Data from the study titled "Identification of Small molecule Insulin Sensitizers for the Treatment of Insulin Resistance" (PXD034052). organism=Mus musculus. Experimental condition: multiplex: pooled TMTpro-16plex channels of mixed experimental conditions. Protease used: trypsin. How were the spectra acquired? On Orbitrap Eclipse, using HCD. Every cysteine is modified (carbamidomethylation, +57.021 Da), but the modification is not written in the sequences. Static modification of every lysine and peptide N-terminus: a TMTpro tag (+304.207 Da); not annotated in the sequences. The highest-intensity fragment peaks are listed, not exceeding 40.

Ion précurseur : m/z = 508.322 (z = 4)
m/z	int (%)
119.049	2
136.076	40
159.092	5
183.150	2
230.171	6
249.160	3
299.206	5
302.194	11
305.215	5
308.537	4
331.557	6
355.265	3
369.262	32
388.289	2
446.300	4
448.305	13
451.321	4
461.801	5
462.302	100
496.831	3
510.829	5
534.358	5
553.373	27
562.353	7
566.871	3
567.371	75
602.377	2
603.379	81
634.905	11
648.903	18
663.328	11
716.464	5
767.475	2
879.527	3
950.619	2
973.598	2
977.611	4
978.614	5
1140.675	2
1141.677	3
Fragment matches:
  451.321 y1
  534.358 y2
  369.262 b1++
  462.302 b2++
  510.829 b3++
  567.371 b4++
  648.903 b5++
  603.379 y3-H2O
  302.194 y3-H2O++
  716.464 y4-H2O
  879.527 y5-H2O
  136.076 imm(Y)
  159.092 imm(W)
  305.215 whole tag
Hits:
#1 KWPLYLST(-h2o)K	85%
#2 KWPLYLS(-h2o)TK	5%
Mods: dehydration on T8; Formula: C80[13C]21H159N15[15N]6O21; Calculated monoisotopic mass: 2029.2546 Da